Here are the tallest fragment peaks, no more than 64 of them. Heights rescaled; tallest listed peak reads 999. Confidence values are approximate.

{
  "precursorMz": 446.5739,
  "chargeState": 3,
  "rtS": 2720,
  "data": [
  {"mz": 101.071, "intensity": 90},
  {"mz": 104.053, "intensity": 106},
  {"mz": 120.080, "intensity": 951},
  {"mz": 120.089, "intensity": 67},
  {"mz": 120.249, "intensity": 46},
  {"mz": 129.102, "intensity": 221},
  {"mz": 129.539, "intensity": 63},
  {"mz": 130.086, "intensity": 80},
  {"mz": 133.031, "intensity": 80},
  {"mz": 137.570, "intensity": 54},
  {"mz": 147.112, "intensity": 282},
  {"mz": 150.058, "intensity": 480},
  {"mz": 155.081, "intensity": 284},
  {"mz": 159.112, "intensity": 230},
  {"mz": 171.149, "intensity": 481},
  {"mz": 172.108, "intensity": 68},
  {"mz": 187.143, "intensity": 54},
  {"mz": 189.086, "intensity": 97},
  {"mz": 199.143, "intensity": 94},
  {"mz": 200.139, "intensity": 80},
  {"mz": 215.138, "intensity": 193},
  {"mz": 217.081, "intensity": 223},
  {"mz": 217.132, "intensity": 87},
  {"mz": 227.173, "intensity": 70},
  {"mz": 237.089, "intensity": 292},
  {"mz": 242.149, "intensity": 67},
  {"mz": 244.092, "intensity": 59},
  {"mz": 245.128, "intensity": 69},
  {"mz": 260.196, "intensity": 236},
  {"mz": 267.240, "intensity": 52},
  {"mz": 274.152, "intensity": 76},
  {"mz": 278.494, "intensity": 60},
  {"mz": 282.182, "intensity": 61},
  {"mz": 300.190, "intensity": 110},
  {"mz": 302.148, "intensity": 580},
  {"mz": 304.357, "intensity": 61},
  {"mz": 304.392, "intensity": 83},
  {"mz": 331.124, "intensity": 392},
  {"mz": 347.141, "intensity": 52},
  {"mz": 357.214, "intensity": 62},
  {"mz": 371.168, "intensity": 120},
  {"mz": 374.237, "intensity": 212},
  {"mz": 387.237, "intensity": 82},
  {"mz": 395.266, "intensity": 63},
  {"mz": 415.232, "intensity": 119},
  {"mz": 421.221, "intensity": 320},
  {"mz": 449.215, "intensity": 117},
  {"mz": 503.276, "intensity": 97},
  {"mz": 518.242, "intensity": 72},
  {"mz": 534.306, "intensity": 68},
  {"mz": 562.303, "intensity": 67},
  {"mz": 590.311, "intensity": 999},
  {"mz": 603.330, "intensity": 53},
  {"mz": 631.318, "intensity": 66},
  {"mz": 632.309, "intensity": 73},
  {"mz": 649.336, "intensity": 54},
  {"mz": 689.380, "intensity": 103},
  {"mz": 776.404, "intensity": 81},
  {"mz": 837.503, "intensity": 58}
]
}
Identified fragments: 147.112 = y1+ +K; 260.196 = y2+ +L; 374.237 = y3+ +N; 503.276 = y4+ +E; 590.311 = y5+ +S; 689.380 = y6+ +V; 776.404 = y7+ +S; 245.128 = b2+ +FP; 302.148 = b3+ +G; 449.215 = b4+ +F; 562.303 = b5+ +L; 649.336 = b6+ +S; 129.102 = y1-H2O+; 130.086 = y1-NH3+; 357.214 = y3-NH3+; 631.318 = b6-H2O+; 217.132 = a2+; 274.152 = a3+; 421.221 = a4+; 534.306 = a5+; 155.081 = PG internal; 189.086 = SE-CO internal; 217.081 = SE internal; 244.092 = EN internal; 282.182 = LSV-H2O internal; 300.190 = LSV internal; 331.124 = SEN internal; 415.232 = PGFL internal; 120.080 = immonium F
Best hit: FPGFLSVSENLK
Reliability: 99%
Molecular formula: C63H96N14O18
Theoretical neutral mass: 1336.7027 Da
Error: -2.1 ppm
Share of listed intensity explained: 64%

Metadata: The sample analysed here came from Prorocentrum donghaiense. Experimental condition: material: cells (field phytoplankton); setting: coastal sea, dinoflagellate bloom area; extract: tryptic peptides, high-pH reversed-phase fraction. Enzyme used for proteolysis: trypsin. Instrument: Q Exactive HF; fragmentation: HCD.